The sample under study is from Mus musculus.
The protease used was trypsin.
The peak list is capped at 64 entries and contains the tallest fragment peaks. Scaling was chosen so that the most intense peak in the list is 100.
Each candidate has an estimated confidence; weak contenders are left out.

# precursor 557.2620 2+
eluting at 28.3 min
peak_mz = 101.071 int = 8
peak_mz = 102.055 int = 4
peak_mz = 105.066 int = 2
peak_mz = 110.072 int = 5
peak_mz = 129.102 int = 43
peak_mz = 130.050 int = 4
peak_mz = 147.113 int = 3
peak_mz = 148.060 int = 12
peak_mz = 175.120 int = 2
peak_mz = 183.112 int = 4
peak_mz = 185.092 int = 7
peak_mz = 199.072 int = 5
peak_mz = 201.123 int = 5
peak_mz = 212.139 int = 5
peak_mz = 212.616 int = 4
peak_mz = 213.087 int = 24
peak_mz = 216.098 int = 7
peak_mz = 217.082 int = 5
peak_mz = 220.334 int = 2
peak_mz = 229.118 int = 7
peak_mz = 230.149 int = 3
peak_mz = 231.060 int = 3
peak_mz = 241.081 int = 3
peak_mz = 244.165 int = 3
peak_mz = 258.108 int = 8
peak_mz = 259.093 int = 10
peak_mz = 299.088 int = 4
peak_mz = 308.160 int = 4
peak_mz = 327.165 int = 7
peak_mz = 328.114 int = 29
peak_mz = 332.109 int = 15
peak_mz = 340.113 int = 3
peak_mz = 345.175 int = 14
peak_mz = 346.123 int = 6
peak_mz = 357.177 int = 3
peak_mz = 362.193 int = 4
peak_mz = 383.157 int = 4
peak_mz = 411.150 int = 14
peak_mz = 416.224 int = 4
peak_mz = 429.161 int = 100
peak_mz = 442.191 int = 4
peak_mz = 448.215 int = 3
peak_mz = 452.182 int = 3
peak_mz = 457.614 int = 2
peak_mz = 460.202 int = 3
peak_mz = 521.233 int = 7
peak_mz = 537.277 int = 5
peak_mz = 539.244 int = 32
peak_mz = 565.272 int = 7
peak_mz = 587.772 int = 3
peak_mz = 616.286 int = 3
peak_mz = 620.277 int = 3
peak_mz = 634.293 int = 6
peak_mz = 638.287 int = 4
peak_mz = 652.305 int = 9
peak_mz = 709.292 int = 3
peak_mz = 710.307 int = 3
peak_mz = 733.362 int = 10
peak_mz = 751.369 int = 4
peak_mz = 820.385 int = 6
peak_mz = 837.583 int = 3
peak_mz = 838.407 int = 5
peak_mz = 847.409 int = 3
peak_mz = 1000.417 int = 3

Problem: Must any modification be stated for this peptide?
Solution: The answer is no.

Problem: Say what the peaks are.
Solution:
101.071  imm. Q
102.055  imm. E
110.072  imm. H
130.050  y1-H2O
148.060  y1
201.123  a2
229.118  b2
258.108  y2-H2O
259.093  y2-NH3
346.123  y3-NH3
357.177  b3
537.277  a5
565.272  b5
634.293  b6-H2O
652.305  b6
733.362  b7-H2O
751.369  b7
820.385  b8-H2O
838.407  b8

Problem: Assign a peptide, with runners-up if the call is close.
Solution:
1. LDQAHSVSQE (99%)